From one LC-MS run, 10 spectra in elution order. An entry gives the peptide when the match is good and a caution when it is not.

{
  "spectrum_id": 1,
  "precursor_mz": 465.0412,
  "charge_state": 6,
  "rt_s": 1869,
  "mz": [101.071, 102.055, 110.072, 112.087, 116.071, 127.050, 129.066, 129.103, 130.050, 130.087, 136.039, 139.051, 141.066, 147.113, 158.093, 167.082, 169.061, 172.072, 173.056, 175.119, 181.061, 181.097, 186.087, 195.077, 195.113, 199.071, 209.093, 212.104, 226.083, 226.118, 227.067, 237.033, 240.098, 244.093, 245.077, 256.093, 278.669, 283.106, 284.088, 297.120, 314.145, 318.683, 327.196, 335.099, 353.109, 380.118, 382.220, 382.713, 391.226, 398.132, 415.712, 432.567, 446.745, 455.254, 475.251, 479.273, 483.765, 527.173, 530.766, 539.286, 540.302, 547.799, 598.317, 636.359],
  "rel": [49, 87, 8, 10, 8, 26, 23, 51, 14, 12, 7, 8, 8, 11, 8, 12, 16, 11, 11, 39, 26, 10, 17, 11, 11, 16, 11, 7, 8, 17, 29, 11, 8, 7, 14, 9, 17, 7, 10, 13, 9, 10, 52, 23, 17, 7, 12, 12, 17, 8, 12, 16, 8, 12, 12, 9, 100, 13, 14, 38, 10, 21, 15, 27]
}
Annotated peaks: 483.765 [y8++], 102.055 [a1], 327.196 [y5++], 101.071 [immonium Q], 175.119 [y1], 539.286 [y9-NH3++], 227.067 [b2-H2O], 636.359 [y5-NH3], 547.799 [y9++], 226.118 [internal QP], 391.226 [y6++], 278.669 [y4++], 186.087 [internal QG], 598.317 [y10++], 245.077 [b2], 527.173 [b5-H2O], 475.251 [y8-NH3++], 382.220 [internal PQR], 455.254 [y7++], 382.713 [y6-NH3++], 173.056 [internal DG], 195.113 [internal PP], 172.072 [internal GN], 112.087 [immonium R-NH3], 284.088 [b3-H2O], 318.683 [y5-NH3++], 479.273 [internal PPQR], 314.145 [internal QGQ], 226.083 [internal NE-H2O], 158.093 [y1-NH3], 446.745 [y7-NH3++], 398.132 [b4-H2O], 244.093 [internal NE]
Proposed peptide: EDGNEEDKENQGDETQGQQPPQRR picked at isotope +1 (more likely than not, 80%); else EDGNEEDKEN[Deamidated]QGDETQGQQPPQRR (less likely, 10%); else anything else (less likely, 10%)
Deamidation and a 13C precursor both add about 1 Da.
Source protein: Y-box-binding protein 1 (YBX1, P67809)
Species: Homo sapiens

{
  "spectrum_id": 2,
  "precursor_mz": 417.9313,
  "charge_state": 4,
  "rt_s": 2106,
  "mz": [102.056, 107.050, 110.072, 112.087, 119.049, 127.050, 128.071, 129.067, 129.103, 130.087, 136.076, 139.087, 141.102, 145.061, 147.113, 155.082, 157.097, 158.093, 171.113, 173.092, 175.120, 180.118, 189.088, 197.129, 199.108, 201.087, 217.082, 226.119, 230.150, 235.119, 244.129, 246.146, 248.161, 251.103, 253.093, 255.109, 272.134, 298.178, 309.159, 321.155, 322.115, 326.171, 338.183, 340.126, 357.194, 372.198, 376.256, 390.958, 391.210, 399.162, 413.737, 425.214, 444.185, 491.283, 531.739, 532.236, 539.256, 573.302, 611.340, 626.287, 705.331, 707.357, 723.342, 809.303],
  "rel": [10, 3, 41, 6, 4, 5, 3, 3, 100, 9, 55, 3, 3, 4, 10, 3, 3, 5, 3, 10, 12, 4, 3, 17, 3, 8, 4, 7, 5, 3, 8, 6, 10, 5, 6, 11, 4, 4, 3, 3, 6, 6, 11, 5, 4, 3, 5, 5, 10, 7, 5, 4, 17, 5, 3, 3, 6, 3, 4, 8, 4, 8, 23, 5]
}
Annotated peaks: 136.076 [immonium Y], 110.072 [immonium H], 723.342 [y7], 444.185 [b3], 175.120 [y1], 255.109 [b2-NH3], 338.183 [y2], 626.287 [y6], 322.115 [internal SDH-H2O], 112.087 [immonium R-NH3], 539.256 [y5], 158.093 [y1-NH3], 340.126 [internal SDH], 809.303 [b6], 705.331 [y7-H2O], 425.214 [y3], 272.134 [b2], 532.236 [y10++ isotope], 321.155 [y2-NH3], 531.739 [y10++]
Proposed peptide: DRD[Carbamidomethyl]YSDHPSGGSYR (less likely, 35%); else [Carbamidomethyl]-DRDYSDHPSGGSYR (less likely, 35%); else anything else (less likely, 30%)
The doubt is over which residue is modified.

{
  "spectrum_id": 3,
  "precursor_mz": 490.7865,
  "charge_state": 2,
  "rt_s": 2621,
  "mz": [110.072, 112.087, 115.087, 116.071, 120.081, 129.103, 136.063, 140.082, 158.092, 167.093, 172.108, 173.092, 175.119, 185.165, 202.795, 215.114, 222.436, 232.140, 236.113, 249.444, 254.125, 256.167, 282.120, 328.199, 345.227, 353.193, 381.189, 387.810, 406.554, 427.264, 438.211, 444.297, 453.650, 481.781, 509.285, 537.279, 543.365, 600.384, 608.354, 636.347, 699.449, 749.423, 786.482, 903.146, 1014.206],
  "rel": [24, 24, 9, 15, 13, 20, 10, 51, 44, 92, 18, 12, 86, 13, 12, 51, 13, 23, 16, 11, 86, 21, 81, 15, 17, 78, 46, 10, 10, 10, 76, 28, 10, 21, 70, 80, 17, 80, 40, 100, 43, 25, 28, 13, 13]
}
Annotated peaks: 636.347 [b6], 167.093 [a1], 175.119 [y1], 254.125 [a2], 282.120 [b2], 600.384 [y6], 537.279 [b5], 353.193 [a3], 438.211 [b4], 509.285 [a5], 215.114 [y2-NH3], 381.189 [b3], 158.092 [y1-NH3], 699.449 [y7], 608.354 [a6], 786.482 [y8], 444.297 [y4], 112.087 [immonium R-NH3], 110.072 [immonium H], 232.140 [y2], 481.781 [precursor-H2O++], 256.167 [internal VGV], 345.227 [y3], 543.365 [y5], 328.199 [y3-NH3], 427.264 [y4-NH3]
Proposed peptide: [Carbamidomethyl]-HSVGVVIGR (highly likely, 85%); else anything else (less likely, 15%)
Calculated mass: 979.5563 Da
Explained intensity: 81%
Bond coverage: 8 of 8
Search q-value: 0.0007
Source protein: Far upstream element-binding protein 2 (KHSRP, Q92945)
Species: Homo sapiens

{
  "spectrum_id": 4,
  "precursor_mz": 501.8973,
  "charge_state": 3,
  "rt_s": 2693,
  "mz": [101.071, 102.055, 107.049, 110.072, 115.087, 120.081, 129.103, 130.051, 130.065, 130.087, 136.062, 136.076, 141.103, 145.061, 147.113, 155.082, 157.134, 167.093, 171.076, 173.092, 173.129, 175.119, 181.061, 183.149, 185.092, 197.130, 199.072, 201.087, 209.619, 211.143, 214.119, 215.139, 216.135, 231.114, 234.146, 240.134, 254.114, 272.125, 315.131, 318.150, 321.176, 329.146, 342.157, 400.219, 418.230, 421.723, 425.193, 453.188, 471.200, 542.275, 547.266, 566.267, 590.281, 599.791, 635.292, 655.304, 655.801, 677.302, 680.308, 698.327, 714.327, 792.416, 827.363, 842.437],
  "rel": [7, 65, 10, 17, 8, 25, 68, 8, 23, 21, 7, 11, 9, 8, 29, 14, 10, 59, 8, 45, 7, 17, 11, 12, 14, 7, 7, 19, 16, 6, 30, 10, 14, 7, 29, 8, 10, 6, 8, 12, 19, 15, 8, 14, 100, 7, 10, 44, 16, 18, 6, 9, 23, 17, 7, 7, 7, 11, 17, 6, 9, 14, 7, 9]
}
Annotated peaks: 418.230 [y4], 129.103 [y1-H2O], 102.055 [immonium E], 453.188 [b3-H2O], 234.146 [y2], 147.113 [y1], 120.081 [immonium F], 590.281 [y6], 130.087 [y1-NH3], 321.176 [y3], 680.308 [b5-H2O], 110.072 [immonium H], 471.200 [b3], 209.619 [y4++], 216.135 [y2-H2O], 400.219 [y4-H2O], 254.114 [internal PSS-H2O], 566.267 [b4-H2O], 827.363 [b6], 272.125 [internal PSS], 698.327 [b5]
Proposed peptide: [Carbamidomethyl]-EFHLNESGDPSSK (about even, 50%); else EFH[Carbamidomethyl]LNESGDPSSK (less likely, 20%); else anything else (less likely, 30%)
The doubt is over which residue is modified.

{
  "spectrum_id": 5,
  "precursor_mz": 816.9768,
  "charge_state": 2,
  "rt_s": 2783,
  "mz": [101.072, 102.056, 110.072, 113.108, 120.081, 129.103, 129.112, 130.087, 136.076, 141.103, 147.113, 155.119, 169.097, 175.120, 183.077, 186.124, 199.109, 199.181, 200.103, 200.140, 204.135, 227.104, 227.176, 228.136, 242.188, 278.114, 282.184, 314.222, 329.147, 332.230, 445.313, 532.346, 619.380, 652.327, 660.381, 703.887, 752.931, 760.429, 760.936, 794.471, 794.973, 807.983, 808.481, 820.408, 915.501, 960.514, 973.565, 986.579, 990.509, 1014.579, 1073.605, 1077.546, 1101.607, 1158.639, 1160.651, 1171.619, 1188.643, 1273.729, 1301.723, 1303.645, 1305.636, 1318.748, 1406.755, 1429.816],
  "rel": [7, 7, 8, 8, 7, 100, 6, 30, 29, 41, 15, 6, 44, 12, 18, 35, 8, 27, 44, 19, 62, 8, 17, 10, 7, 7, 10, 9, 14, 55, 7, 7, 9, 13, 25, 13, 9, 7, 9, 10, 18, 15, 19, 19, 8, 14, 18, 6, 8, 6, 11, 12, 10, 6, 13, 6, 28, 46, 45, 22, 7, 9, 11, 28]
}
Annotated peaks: 129.103 [y1-H2O], 332.230 [y2], 1273.729 [a12], 1301.723 [b12], 130.087 [y1-NH3], 136.076 [immonium Y], 1188.643 [b11], 199.181 [a2], 660.381 [b5], 808.481 [precursor-H2O++ isotope], 973.565 [y9], 227.176 [b2], 807.983 [precursor-H2O++], 147.113 [y1], 703.887 [y12++], 1160.651 [a11], 1073.605 [a10], 1406.755 [y12], 1101.607 [b10], 760.936 [y13++ isotope], 314.222 [y2-H2O], 619.380 [y5], 915.501 [b8], 760.429 [y13++], 532.346 [y4], 445.313 [y3], 986.579 [a9], 129.112 [immonium R], 1014.579 [b9], 1171.619 [b11-NH3]
Proposed peptide: LLYNRPGTVSSLK[Carbamidomethyl]K (more likely than not, 65%); else LLYNRPGTVSSLKK[Carbamidomethyl] (less likely, 10%); else anything else (less likely, 25%)
The doubt is over which residue is modified.

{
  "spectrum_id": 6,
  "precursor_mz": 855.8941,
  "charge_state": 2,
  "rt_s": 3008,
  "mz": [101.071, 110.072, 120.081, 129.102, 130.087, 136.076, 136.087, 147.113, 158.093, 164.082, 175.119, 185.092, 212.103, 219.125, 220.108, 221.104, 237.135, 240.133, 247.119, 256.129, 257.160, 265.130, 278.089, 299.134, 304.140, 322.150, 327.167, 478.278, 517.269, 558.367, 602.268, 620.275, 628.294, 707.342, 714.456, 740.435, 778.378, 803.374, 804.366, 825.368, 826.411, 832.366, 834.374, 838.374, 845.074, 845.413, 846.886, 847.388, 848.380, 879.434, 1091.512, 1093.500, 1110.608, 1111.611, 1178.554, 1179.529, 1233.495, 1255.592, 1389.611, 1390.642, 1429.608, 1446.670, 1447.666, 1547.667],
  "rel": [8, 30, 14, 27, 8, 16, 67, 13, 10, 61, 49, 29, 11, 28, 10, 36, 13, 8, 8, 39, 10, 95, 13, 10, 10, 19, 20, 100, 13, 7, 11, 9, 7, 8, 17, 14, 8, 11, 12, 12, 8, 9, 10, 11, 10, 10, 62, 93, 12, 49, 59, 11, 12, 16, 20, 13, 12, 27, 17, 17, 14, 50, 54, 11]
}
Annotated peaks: 478.278 [y4], 265.130 [b2], 847.388 [precursor-NH3++], 136.087 [a1], 846.886 [precursor-H2O++], 164.082 [b1], 1091.512 [y10], 1447.666 [y14 isotope], 1446.670 [y14], 879.434 [y8], 175.119 [y1], 256.129 [internal TGP], 110.072 [immonium H], 185.092 [internal SP], 1178.554 [y11], 322.150 [b3], 1429.608 [y14-NH3], 120.081 [immonium F], 237.135 [a2], 1233.495 [b12], 804.366 [a8], 602.268 [b6-H2O], 212.103 [internal PN], 304.140 [b3-H2O], 299.134 [internal PNS], 257.160 [y2-NH3], 158.093 [y1-NH3], 832.366 [b8], 620.275 [b6], 778.378 [y7], 247.119 [b2-H2O], 707.342 [y6]
Proposed peptide: [Delta:H(2)C(2)]-HTGPNSPDTANDGFVR (more likely than not, 80%); else anything else (less likely, 20%)

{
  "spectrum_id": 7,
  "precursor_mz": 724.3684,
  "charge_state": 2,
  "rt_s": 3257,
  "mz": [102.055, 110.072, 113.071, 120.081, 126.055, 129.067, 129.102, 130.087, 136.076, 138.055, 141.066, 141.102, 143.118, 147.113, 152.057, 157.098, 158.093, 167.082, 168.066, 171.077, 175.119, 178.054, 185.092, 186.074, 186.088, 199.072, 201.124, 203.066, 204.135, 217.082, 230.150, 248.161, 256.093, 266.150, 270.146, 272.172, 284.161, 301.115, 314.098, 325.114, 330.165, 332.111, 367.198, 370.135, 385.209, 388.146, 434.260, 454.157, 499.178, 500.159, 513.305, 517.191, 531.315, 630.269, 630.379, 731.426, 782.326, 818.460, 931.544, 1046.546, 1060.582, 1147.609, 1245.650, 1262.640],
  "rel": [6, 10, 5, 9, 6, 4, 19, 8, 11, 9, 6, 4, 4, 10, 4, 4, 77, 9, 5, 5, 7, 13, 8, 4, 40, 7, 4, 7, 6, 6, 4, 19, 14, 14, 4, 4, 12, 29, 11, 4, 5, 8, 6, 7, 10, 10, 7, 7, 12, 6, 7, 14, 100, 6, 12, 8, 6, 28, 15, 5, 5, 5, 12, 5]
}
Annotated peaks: 531.315 [y5], 158.093 [a2], 186.088 [b2], 301.115 [b3], 818.460 [y8], 129.102 [y1-H2O], 248.161 [y2], 931.544 [y9], 266.150 [internal VPS-H2O], 517.191 [b5], 499.178 [b5-H2O], 630.379 [y6], 284.161 [internal VPS], 314.098 [internal DSE-H2O], 147.113 [y1], 385.209 [internal STVP], 388.146 [b4], 167.082 [internal PS-H2O], 731.426 [y7], 332.111 [internal DSE], 130.087 [y1-NH3], 185.092 [internal PS], 203.066 [internal DS], 513.305 [y5-H2O], 199.072 [internal SE-H2O], 370.135 [b4-H2O], 434.260 [y4], 630.269 [b6], 102.055 [immonium E], 217.082 [internal SE], 1262.640 [y12], 1147.609 [y11], 330.165 [internal SEL], 1060.582 [y10], 157.098 [internal PS-CO], 230.150 [y2-H2O], 201.124 [internal LS]
Proposed peptide: [Carbamidomethyl]-GADSELSTVPSVTK (more likely than not, 70%); else anything else (less likely, 30%)

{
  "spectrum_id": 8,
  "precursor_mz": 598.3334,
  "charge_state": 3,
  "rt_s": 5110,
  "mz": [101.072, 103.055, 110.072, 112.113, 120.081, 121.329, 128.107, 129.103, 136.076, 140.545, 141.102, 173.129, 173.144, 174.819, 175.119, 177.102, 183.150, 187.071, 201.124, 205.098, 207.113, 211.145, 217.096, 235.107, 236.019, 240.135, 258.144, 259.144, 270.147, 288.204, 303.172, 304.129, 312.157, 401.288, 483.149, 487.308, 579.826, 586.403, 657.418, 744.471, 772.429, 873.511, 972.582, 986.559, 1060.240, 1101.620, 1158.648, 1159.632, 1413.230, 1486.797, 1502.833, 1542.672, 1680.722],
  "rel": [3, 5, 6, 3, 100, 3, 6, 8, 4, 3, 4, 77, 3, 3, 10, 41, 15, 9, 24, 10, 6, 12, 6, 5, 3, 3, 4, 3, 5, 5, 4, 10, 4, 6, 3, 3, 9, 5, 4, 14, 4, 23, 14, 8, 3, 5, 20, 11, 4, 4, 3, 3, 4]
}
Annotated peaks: 120.081 [immonium F], 173.129 [a2], 201.124 [b2], 873.511 [y7], 1158.648 [y10], 744.471 [y6], 972.582 [y8], 175.119 [y1], 187.071 [internal GE], 579.826 [y10++], 207.113 [internal FS-CO], 217.096 [internal FS-H2O], 401.288 [y3], 1101.620 [y9], 235.107 [internal FS], 288.204 [y2], 586.403 [y4], 258.144 [internal SIG], 240.135 [internal SIG-H2O]
Proposed peptide: SLFSSIGEVESAK[Carbamidomethyl]LIR (highly likely, 90%)
Calculated mass: 1791.9731 Da
Explained intensity: 62%
Bond coverage: 10 of 15
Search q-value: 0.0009
Source protein: ELAV-like protein 1 (ELAVL1, Q15717)
Species: Homo sapiens

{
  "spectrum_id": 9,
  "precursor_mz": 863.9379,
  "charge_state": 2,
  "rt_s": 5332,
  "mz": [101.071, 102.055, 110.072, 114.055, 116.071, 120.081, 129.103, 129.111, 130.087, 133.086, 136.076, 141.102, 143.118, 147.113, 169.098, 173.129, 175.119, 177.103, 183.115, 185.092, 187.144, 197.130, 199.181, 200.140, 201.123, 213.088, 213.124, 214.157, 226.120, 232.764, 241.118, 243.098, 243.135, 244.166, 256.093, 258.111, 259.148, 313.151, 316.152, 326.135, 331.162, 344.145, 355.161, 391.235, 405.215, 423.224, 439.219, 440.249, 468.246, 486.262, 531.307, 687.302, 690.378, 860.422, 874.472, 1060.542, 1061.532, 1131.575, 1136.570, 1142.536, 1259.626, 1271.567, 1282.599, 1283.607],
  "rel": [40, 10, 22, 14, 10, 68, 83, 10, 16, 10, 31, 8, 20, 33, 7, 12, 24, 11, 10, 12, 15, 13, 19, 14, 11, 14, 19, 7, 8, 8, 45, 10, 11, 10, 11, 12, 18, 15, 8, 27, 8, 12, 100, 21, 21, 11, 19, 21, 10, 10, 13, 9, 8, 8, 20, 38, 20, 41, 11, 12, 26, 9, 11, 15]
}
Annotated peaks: 355.161 [b3], 241.118 [b2], 1131.575 [y10], 101.071 [immonium Q], 1060.542 [y9], 175.119 [y1], 440.249 [a4], 874.472 [y7], 213.124 [a2], 531.307 [y4], 258.111 [internal AGE], 468.246 [b4], 102.055 [immonium E]
Proposed peptide: [Delta:H(2)C(2)]-VDNIQAGELTEGIWR (highly likely, 85%); else anything else (less likely, 15%)
Calculated mass: 1725.8686 Da
Explained intensity: 32%
Bond coverage: 8 of 14
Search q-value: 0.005
Source protein: FACT complex subunit SSRP1 (SSRP1, Q08945)
Species: Homo sapiens

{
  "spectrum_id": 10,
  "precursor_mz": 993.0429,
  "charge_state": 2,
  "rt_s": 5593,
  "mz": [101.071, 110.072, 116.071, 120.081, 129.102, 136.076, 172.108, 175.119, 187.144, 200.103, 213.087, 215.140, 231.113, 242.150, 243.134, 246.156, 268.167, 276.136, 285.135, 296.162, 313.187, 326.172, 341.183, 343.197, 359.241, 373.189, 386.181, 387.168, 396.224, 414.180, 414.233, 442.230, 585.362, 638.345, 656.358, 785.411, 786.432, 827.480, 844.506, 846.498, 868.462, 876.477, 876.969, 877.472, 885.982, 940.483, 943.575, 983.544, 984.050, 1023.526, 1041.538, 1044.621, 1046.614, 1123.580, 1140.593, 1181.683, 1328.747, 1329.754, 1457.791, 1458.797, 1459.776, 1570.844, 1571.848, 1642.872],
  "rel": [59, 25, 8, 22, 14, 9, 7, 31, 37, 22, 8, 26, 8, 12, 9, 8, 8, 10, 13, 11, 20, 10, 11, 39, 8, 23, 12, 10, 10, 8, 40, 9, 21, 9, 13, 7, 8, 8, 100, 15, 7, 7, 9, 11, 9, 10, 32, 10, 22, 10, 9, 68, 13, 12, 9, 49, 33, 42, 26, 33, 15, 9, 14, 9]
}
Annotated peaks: 844.506 [y7], 1044.621 [y9], 101.071 [immonium Q], 1181.683 [y10], 1329.754 [y11 isotope], 414.233 [b4], 343.197 [b3], 187.144 [a2], 1458.797 [y12 isotope], 1328.747 [y11], 943.575 [y8], 175.119 [y1], 1457.791 [y12], 215.140 [b2], 110.072 [immonium H], 373.189 [internal PFQ], 200.103 [internal QA], 984.050 [precursor-NH3++], 120.081 [immonium F], 313.187 [internal LQA], 656.358 [b6], 285.135 [internal FH], 1123.580 [b10-NH3], 242.150 [internal LQ], 386.181 [internal FHT], 877.472 [y15-NH3++ isotope], 940.483 [b8], 1023.526 [b9-H2O], 396.224 [b4-H2O], 276.136 [internal FQ], 326.172 [b3-NH3], 983.544 [precursor-H2O++], 243.134 [internal LE], 638.345 [b6-H2O], 442.230 [internal QALE], 1140.593 [b10], 876.969 [y15-NH3++], 1041.538 [b9], 414.180 [internal EFH], 359.241 [y3], 827.480 [y7-NH3], 246.156 [y2], 172.108 [internal QA-CO], 876.477 [y15-H2O++], 785.411 [b7-H2O]
Proposed peptide: TLQALEFHTVPFQLLAR picked at isotope +1 (highly likely, 90%)
Calculated mass: 1983.0942 Da
Explained intensity: 83%
Bond coverage: 12 of 16
Source protein: Galectin-3-binding protein (LGALS3BP, Q08380)
Species: Homo sapiens

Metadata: Species listed for the study: Escherichia coli and Homo sapiens. UV crosslinking of cells, OOPS interface enrichment of RNA-protein complexes, RNase release of proteins, tryptic digestion; nanoLC C18 50 cm, data-dependent top-20 HCD on Q Exactive (HEK293) or Orbitrap Lumos. enzyme=trypsin. Fragmentation: HCD.